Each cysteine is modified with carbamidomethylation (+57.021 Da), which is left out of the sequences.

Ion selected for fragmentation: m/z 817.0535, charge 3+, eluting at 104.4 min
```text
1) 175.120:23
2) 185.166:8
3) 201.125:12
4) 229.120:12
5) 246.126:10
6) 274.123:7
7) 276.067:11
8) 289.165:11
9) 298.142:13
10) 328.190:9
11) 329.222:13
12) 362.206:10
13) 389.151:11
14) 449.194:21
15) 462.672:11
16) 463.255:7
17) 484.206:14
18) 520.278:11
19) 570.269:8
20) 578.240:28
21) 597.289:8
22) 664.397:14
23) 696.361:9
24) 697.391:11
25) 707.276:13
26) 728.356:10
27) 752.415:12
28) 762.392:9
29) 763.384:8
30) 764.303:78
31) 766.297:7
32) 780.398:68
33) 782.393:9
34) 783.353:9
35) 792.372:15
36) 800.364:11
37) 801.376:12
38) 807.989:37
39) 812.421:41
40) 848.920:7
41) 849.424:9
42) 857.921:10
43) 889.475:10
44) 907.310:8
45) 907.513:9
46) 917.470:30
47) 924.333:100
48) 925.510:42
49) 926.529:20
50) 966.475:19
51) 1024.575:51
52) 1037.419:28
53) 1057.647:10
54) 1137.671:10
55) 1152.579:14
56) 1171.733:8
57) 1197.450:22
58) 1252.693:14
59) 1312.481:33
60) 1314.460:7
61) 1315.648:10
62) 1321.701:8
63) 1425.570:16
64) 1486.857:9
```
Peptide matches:
1. KVTPDGVDIVLDCLCGEECNR: very likely
Precursor mass error: +12.4 ppm
Matched intensity: 59%
Backbone bonds with an ion: 15 of 20
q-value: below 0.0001
From protein: Enoyl reductase (ER) domain-containing protein (100101183, A0A8R2C9J6)
Organism: Bombyx mori
Neutral mass: 2448.139 Da
Fragment annotation: 175.120 = y(1) +R | 289.165 = y(2) +N | 449.194 = y(3) +C | 578.240 = y(4) +E | 707.276 = y(5) +E | 764.303 = y(6) +G | 924.333 = y(7) +C | 462.672 = y(7) 2+ | 1037.419 = y(8) +L | 1197.450 = y(9) +C | 1312.481 = y(10) +D | 1425.570 = y(11) +L | 329.222 = b(3) +KVT | 697.391 = b(7) | 812.421 = b(8) +D | 925.510 = b(9) +I | 463.255 = b(9) 2+ | 1024.575 = b(10) +V | 1137.671 = b(11) +L | 1252.693 = b(12) +D | 907.310 = y(7)-NH3 | 907.513 = b(9)-H2O | 201.125 = int VT | 229.120 = int DI | 274.123 = int CL | 276.067 = int DC | 328.190 = int VDI | 389.151 = int LDC | 484.206 = int PDGVD | 597.289 = int PDGVDI

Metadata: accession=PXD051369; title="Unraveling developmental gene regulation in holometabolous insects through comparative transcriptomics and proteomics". The sample was prepared from Bombyx mori. Recorded for this sample: material: whole animal; time: egg, freshly laid (white); stage: egg. The proteins had been digested by trypsin. Instrument used: Orbitrap Exploris 480. Fragmentation used: HCD.